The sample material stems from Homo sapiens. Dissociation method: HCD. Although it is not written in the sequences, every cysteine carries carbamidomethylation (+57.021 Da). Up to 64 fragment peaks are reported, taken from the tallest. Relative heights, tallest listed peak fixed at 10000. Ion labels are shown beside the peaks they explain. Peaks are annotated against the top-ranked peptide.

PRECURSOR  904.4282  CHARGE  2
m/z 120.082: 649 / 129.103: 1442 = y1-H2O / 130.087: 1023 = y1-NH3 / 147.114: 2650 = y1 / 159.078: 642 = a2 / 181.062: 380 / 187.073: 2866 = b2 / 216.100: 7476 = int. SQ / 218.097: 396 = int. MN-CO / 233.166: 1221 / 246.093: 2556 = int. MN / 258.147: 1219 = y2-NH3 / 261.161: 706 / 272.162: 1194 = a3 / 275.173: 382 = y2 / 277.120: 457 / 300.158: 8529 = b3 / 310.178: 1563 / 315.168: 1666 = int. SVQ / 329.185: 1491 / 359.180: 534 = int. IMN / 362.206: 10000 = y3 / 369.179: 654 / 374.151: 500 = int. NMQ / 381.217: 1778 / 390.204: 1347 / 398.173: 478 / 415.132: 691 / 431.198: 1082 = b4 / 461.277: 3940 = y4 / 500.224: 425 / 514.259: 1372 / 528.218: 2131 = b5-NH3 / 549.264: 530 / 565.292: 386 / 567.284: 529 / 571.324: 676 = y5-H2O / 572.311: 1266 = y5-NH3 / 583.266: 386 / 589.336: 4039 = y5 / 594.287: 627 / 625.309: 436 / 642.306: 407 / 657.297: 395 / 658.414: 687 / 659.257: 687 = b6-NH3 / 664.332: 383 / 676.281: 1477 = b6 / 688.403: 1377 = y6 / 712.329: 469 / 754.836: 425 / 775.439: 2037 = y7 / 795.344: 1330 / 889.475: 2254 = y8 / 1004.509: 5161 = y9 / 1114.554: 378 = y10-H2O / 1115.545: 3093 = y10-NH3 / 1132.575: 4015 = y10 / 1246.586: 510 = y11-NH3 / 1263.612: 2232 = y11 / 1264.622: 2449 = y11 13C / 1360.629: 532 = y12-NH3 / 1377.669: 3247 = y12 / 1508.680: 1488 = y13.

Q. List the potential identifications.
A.
1. DAIMNMQDNSVQVSQK (very strong)

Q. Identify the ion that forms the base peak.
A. m/z 362.206 is assigned as y3, that is, the last 3 residues (SQK), charge 1+.

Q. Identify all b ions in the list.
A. b2, b3, b4 and b6.

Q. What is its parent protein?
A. Glypican-4 (GPC4, O75487), residues 321 to 336.

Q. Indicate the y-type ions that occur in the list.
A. y1, y2, y3, y4, y5, y6, y7, y8, y9, y10, y11, y12 and y13.